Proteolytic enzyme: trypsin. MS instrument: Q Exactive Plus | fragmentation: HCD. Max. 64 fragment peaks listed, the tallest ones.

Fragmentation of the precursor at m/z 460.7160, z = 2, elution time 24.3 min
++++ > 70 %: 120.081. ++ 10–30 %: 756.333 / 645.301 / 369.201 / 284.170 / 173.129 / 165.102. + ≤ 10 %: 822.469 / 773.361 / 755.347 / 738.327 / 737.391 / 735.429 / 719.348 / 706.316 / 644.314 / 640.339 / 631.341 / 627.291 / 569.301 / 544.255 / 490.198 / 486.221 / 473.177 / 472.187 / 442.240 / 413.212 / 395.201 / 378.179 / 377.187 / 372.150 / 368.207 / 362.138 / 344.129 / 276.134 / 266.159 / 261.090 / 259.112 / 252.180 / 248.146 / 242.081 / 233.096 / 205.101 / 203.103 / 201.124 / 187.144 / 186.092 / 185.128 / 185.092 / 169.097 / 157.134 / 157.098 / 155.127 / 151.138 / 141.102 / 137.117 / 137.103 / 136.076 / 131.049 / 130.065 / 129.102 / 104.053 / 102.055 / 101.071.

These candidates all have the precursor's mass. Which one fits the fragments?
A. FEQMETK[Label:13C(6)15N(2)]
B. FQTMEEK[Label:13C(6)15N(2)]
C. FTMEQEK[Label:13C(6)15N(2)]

B, i.e. FQTMEEK[Label:13C(6)15N(2)].

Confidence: 0.99
Peak assignments: {"Imm-Q": 101.071, "Imm-E": 102.055, "Imm-M": 104.053, "Imm-F": 120.081, "y1-18": 137.117, "y1": 155.127, "int TM-28": 205.101, "int TM": 233.096, "b2-17": 259.112, "int ME": 261.090, "y2-18": 266.159, "b2": 276.134, "y2": 284.170, "int TME-18": 344.129, "int TME": 362.138, "b3": 377.187, "y6-18(2+)": 378.179, "y3-18": 395.201, "y3": 413.212, "int QTME": 490.198, "y4": 544.255, "y5-18": 627.291, "y5": 645.301, "y6-18": 755.347, "y6-17": 756.333, "y6": 773.361}